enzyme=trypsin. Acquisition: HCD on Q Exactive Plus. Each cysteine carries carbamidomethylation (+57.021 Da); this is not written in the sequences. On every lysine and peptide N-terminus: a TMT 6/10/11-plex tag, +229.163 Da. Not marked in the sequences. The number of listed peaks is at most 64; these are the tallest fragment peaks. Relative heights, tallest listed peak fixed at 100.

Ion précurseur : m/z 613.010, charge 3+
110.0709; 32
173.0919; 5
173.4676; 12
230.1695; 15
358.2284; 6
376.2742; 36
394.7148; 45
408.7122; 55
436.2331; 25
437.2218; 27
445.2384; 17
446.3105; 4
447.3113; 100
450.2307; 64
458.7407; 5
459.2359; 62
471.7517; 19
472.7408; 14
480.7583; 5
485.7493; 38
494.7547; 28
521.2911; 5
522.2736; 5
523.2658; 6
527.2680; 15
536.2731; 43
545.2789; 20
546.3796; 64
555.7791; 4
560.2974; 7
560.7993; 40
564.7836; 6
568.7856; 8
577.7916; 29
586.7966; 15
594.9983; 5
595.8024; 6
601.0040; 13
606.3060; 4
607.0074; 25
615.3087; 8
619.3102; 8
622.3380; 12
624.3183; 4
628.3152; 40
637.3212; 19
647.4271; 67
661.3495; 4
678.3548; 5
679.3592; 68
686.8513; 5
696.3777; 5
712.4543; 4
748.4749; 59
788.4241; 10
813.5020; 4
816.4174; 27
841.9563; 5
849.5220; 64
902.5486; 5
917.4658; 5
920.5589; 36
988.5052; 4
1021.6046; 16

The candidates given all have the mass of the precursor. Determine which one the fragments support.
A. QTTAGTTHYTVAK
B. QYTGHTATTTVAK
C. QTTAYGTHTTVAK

Answer: B, QYTGHTATTTVAK.

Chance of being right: 0.99
Peak labels: 110.07: imm(H) | 173.09: int(TA) | 230.17: whole tag | 358.23: b1 | 376.27: y1 | 408.71: b5^2+ | 447.31: y2 | 450.23: b6-H2O^2+ | 459.24: b6^2+ | 485.75: b7-H2O^2+ | 494.75: b7^2+ | 521.29: b2 | 536.27: b8-H2O^2+ | 545.28: b8^2+ | 546.38: y3 | 586.80: b9-H2O^2+ | 595.80: b9^2+ | 607.01: prec-H2O^3+ | 622.34: b3 | 637.32: b10-H2O^2+ | 647.43: y4 | 661.35: b4-H2O | 679.36: b4 | 686.85: b11-H2O^2+ | 748.47: y5 | 788.42: a5 | 816.42: b5 | 849.52: y6 | 902.55: y7-H2O | 917.47: b6 | 920.56: y7 | 988.51: b7 | 1021.60: y8